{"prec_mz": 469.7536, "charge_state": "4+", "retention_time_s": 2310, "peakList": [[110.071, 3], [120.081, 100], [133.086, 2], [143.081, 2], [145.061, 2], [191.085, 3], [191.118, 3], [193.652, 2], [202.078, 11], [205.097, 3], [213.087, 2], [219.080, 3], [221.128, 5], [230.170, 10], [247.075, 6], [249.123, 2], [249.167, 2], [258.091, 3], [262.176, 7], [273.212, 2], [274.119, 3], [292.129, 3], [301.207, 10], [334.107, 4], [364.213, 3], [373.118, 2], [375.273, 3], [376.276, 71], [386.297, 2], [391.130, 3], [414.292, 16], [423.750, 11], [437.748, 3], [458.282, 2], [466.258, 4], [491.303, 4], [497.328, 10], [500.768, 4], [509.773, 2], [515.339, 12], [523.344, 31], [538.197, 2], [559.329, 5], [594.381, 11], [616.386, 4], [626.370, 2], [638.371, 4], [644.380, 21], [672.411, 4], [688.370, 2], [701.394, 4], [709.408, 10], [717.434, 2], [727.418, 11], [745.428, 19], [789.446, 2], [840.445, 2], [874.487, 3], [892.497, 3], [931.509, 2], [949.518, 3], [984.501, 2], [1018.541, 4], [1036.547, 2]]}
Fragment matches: y1 at 376.276, y2 at 523.344, y2^2 at 262.176, y3 at 594.381, y4 at 709.408, y5 at 840.445, y7 at 984.501, b1 at 301.207, b2 at 414.292, b3 at 515.339, b4 at 644.380, b5 at 745.428, b6 at 892.497, b7 at 949.518, b8 at 1036.547, b3-H2O at 497.328, b4-H2O at 626.370, b5-H2O at 727.418, b6-H2O at 874.487, b7-H2O at 931.509, b8-H2O at 1018.541, a1 at 273.212, a2 at 386.297, a4 at 616.386, a5 at 717.434, int GS at 145.061, int SM-CO at 191.085, int FG at 205.097, int SM at 219.080, int TF-CO at 221.128, int MD at 247.075, int TF at 249.123, int FGS-H2O at 274.119, int FGS at 292.129, int SMD at 334.107, int GSMD at 391.130, imm(F) at 120.081, whole tag at 230.170
Best candidate: (tmt)-AITETFGSMDAFK(tmt)
Certainty: very high
Could also be: nothing close
Modified residues: a TMT 6/10/11-plex tag on the N-terminus and a TMT 6/10/11-plex tag on K13 | Calculated mass: 1874.9854 Da | Bonds covered: 12 of 12 | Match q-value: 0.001 | From protein: Superoxide dismutase (EU348_12600, A0A411DNS1) | Location: 118-130 | Precursor neutral mass: 1874.985 Da | Stretches of unproven order: none

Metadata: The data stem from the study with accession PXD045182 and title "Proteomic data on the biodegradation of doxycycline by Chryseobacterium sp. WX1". The sample analysed here came from Chryseobacterium sp. P567. Experimental condition: strain: WX1; material: cells; time: 24 h; medium: doxycycline degradation medium. Protease: trypsin. Setup: Orbitrap Exploris 480, HCD.